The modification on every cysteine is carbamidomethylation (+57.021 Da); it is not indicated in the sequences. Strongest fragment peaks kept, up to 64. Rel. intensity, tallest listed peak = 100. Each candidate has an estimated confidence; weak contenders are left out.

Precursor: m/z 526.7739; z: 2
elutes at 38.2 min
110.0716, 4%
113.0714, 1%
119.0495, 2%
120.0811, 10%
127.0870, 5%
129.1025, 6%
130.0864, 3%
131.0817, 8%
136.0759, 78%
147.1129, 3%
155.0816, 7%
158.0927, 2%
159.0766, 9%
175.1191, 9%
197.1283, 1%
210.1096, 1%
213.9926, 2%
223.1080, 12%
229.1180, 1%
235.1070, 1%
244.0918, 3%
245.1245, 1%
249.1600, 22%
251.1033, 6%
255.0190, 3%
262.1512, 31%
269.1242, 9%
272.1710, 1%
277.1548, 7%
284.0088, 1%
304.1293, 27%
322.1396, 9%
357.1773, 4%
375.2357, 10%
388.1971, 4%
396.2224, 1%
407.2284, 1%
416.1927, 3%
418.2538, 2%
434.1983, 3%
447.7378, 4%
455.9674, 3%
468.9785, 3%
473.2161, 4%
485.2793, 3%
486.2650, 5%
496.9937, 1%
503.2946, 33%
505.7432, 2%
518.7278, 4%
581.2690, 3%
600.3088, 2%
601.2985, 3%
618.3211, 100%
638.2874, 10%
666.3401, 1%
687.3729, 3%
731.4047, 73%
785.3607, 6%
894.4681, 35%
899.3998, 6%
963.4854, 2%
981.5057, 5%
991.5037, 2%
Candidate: ASYLDQISR - 0.99
Modified residues: none
Calculated monoisotopic mass: 1051.5298 Da
Protein: Proteasome activator complex subunit 3 (PSME3, P61289)
Precursor neutral mass: 1051.533 Da
Residues whose order the peaks leave open: none
Peak assignments: 618.3211 y5; 136.0759 immonium Y; 731.4047 y6; 894.4681 y7; 503.2946 y4; 262.1512 y2; 304.1293 b3-H2O; 249.1600 YL-CO internal; 223.1080 SY-CO internal; 375.2357 y3; 175.1191 y1; 322.1396 b3; 159.0766 b2; 131.0817 a2; 277.1548 YL internal; 251.1033 SY internal; 981.5057 y8; 486.2650 y4-NH3; 447.7378 y7++; 357.1773 LDQ internal; 601.2985 y5-NH3; 485.2793 y4-H2O; 244.0918 DQ internal; 600.3088 y5-H2O; 963.4854 y8-H2O; 158.0927 y1-NH3; 245.1245 y2-NH3; 229.1180 LD internal

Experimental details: The sample material stems from Homo sapiens. Spectra were acquired by HCD fragmentation.